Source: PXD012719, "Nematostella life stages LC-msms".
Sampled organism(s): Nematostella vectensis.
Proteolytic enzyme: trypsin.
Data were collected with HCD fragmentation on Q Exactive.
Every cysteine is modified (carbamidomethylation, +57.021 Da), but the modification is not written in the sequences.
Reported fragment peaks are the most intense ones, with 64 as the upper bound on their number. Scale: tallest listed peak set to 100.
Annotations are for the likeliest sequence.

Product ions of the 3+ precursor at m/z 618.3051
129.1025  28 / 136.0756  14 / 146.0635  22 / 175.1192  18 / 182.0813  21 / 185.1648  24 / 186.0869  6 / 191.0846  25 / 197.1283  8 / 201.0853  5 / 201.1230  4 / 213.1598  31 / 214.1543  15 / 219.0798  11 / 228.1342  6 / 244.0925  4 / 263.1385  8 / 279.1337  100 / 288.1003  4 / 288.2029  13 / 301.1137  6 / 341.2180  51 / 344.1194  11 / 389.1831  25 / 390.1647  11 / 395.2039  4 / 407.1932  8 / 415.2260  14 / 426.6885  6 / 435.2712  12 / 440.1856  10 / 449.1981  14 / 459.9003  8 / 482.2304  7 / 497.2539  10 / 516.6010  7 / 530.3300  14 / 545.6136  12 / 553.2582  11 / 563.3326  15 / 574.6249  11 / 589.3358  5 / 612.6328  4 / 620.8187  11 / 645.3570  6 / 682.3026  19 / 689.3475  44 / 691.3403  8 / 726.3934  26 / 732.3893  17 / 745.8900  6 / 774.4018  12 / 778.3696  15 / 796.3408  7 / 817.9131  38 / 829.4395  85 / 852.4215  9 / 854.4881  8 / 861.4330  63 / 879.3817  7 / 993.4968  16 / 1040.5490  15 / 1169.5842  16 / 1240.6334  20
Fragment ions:
* 175.1192 = y1 +R
* 288.2029 = y2 +L
* 435.2712 = y3 +F
* 563.3326 = y4 +Q
* 726.3934 = y5 +Y
* 854.4881 = y6 +K
* 1040.5490 = y8 +GE
* 1169.5842 = y9 +E
* 1240.6334 = y10 +A
* 620.8187 = y10++
* 689.3475 = y11++ +H
* 745.8900 = y12++ +I
* 774.4018 = y13++ +G
* 516.6010 = y13+++
* 817.9131 = y14++ +S
* 545.6136 = y14+++
* 861.4330 = y15++ +S
* 574.6249 = y15+++
* 219.0798 = b2 +MS
* 852.4215 = y15-H2O++
* 288.1003 = b3-H2O
* 426.6885 = b9-H2O++
* 191.0846 = a2
* 612.6328 = precursor-NH3+++
* 395.2039 = int. SGIH
* 136.0756 = Imm-Y
Candidate: MSSGIHAEGEKYQFLR [0.99]
PTMs: none
Molecular formula: C81H125N23O25S
Mass error: -0.2 ppm
Explained intensity: 39%
Bond coverage: 14 of 15
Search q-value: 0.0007
Source protein: Profilin (NEMVEDRAFT_v1g246711, A7SQ65)
Residues: 69-84
Species: Nematostella vectensis
Stretches of unproven order: G9-E10